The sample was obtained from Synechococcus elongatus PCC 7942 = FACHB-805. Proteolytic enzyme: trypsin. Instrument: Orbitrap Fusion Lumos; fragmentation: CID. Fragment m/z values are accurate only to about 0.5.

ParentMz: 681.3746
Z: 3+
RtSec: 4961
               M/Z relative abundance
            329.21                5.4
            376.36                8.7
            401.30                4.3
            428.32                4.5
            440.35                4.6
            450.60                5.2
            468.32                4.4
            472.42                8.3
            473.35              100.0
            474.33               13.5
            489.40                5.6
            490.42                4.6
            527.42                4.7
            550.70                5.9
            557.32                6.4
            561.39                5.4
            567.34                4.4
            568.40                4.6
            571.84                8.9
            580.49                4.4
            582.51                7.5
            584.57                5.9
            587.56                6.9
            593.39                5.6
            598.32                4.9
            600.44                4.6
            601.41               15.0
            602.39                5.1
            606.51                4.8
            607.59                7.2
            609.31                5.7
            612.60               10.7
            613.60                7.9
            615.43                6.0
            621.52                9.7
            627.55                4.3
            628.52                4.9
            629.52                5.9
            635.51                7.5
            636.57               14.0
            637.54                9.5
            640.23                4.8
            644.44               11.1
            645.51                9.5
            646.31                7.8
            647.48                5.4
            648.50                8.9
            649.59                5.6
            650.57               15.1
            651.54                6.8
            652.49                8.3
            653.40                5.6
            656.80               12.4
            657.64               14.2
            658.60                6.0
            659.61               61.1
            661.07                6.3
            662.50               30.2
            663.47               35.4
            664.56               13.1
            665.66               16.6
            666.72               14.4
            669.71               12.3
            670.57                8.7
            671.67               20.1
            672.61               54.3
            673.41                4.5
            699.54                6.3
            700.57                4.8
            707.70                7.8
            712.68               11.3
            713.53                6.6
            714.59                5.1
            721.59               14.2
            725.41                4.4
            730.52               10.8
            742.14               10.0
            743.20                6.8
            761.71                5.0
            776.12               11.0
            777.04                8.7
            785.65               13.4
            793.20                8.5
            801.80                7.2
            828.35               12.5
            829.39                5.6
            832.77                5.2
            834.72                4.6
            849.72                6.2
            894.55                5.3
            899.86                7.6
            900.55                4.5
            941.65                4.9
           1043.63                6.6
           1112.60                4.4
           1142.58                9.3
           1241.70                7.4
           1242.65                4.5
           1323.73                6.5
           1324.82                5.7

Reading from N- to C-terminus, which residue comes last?
K (lysine).

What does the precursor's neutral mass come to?
Taking the proton mass 1.00728 off the m/z and then multiplying by 3 gives 2041.102 Da.

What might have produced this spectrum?
GWTIGNLDSVVVAEQPK(tmt) - almost certain

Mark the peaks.
376.36: y1; 473.35: y2; 474.33: y2 M+1; 571.84: b11²⁺; 593.39: y9²⁺; 601.41: y3; 602.39: y3 M+1; 612.60: b12-H2O²⁺; 621.52: b12²⁺; 656.80: b13²⁺; 721.59: b14²⁺; 725.41: b7-NH3; 730.52: y4; 785.65: b15²⁺; 793.20: y13²⁺; 849.72: y14²⁺; 900.55: y6; 1043.63: b10; 1142.58: b11; 1241.70: b12; 1242.65: b12 M+1

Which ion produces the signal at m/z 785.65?
m/z: 785.65 | Ion: b15²⁺ | Description: the first 15 residues (GWTIGNLDSVVVAEQ), charge 2+

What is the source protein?
2-C-methyl-D-erythritol 2,4-cyclodiphosphate synthase (ispF, Q31P19), residues 91 to 107.

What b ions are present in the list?
b10, b11, b12, b13, b14 and b15.